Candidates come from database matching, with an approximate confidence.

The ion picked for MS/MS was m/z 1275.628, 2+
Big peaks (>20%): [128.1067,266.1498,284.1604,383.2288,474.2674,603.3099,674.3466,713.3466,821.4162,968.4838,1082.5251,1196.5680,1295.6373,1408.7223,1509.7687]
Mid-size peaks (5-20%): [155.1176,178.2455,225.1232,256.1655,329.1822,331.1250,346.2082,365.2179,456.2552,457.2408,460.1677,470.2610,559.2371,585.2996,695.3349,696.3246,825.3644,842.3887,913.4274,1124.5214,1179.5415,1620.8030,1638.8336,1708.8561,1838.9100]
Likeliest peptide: [Acetyl]-LQVSNEEAQTLVNNFFAEQQAK
Conf.: 85%
Also possible: anything else (prob. 15%)
Modified residues: acetylation on the N-terminus; Calculated monoisotopic mass: 2549.2398 Da; Explained intensity: 92%; Cleavages seen: 17 of 21; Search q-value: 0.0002; Residues the ladder does not order: L1-Q2, N5-E6, Q20-K22
Peak assignments:
mz,ion
128.11,a1
256.17,a2
266.15,b2-H2O
284.16,b2
329.18,y3-NH3
331.13,internal-SNE
346.21,y3
365.22,b3-H2O
383.23,b3
456.26,y4-H2O
457.24,y4-NH3
460.17,internal-SNEE
470.26,b4
474.27,y4
585.30,y5-H2O
603.31,y5
674.35,y6
695.33,b6-H2O
696.32,b6-NH3
713.35,b6
821.42,y7
825.36,b7-NH3
842.39,b7
913.43,b8
968.48,y8
1082.53,y9
1124.52,b10-H2O
1179.54,y10-NH3
1196.57,y10
1295.64,y11
1408.72,y12
1509.77,y13
1620.80,y14-NH3
1708.86,y15

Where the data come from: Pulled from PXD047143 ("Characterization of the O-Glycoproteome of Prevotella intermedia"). The sample was obtained from Prevotella intermedia ATCC 25611 = DSM 20706. Sample conditions: strain: ATCC 25611. Proteolysis: trypsin. Run on Orbitrap Fusion Lumos, fragmented with HCD.